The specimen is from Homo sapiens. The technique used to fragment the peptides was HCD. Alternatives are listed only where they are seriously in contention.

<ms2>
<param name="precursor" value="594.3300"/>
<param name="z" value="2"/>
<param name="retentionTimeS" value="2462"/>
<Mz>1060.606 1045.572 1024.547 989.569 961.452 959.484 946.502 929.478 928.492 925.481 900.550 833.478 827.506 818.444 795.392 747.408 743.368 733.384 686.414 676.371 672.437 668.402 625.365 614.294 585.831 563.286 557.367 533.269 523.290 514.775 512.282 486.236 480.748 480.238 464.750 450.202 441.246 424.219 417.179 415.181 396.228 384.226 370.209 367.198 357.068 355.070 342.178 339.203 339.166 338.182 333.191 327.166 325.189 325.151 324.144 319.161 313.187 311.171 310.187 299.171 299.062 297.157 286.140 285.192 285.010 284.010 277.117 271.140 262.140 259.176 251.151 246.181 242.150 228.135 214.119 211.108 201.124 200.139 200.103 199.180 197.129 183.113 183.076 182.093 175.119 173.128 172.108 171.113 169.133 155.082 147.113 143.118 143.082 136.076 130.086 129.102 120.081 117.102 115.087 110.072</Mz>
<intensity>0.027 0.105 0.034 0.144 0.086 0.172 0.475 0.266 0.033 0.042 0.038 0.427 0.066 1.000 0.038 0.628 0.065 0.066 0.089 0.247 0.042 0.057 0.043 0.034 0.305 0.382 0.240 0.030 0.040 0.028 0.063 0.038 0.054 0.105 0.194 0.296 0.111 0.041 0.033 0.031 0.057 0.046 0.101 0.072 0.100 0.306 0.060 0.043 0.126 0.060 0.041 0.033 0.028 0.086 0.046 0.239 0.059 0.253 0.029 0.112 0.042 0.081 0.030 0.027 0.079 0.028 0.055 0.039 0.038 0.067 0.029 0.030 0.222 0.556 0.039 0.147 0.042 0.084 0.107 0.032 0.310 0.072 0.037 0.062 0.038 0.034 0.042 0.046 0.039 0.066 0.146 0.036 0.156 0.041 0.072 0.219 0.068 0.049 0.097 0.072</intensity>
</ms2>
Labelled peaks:
m/z 115.09: a2
m/z 129.10: y1-H2O
m/z 130.09: y1-NH3
m/z 143.08: b2
m/z 143.12: internal AV-CO
m/z 147.11: y1
m/z 171.11: internal AV
m/z 172.11: internal QA-CO
m/z 200.10: internal QA
m/z 200.14: internal VQ-CO
m/z 228.14: internal VQ
m/z 242.15: b3
m/z 262.14: y2
m/z 271.14: internal QAA
m/z 299.17: internal AVQ
m/z 319.16: y3
m/z 370.21: b4
m/z 384.23: internal QAAI
m/z 417.18: internal LMGD
m/z 424.22: b5-NH3
m/z 441.25: b5
m/z 450.20: y4
m/z 464.75: y9-H2O²⁺
m/z 512.28: b6
m/z 514.78: y10-NH3²⁺
m/z 523.29: y10²⁺
m/z 563.29: y5
m/z 625.37: b7
m/z 676.37: y6
m/z 747.41: y7
m/z 818.44: y8
m/z 928.49: y9-H2O
m/z 929.48: y9-NH3
m/z 946.50: y9
m/z 1045.57: y10
Ranked matches:
- AAVQAAILMGDK (90%)
PTMs: none
Calculated mass: 1186.6380 Da
Order not fixed by the main ion series: none